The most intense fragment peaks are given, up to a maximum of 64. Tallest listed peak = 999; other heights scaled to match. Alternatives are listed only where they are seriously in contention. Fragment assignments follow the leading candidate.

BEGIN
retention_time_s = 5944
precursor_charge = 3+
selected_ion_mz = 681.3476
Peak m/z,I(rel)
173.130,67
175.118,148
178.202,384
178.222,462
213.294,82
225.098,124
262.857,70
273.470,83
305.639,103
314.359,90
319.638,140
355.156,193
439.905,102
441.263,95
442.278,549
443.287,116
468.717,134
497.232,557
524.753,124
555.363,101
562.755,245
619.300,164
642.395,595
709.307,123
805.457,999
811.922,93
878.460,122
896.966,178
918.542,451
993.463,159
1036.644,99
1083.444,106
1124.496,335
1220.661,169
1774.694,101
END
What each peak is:
y1 175.12
y4 442.28
y5 555.36
y6 642.40
y7 805.46
y8 918.54
y11 1220.66
b2 225.10
b5^2 319.64
b6 709.31
b6^2 355.16
b8^2 468.72
b9 993.46
b9^2 497.23
b10 1124.50
b10^2 562.76
b11^2 619.30
Leading candidate: SHEFHAINGMIYSLPGLR
Reliability: 99%
PTMs: none
Elemental formula: C92H140N26O25S
Monoisotopic mass: 2041.0204 Da
Precursor error: +0.3 ppm
Share of listed intensity explained: 68%
Cleavages seen: 12 of 17
Measured neutral mass: 2041.021 Da

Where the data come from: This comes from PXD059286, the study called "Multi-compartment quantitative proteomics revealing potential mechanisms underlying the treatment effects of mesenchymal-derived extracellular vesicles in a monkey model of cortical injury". Source species: Macaca mulatta. Aged female rhesus monkeys received a cortical injury to the hand area of primary motor cortex and were given intravenous vehicle (PBS) or mesenchymal stromal cell-derived extracellular vesicles; brain tissue, CSF and plasma proteomes were profiled over time. These runs are depleted plasma collected 14 days after injury, before the second infusion, from six monkeys. Recorded for this sample: material: depleted plasma; health: cortical injury of primary motor cortex; time: 14 days after injury (before second infusion). Digest: trypsin. These are HCD spectra acquired on Orbitrap Fusion Lumos.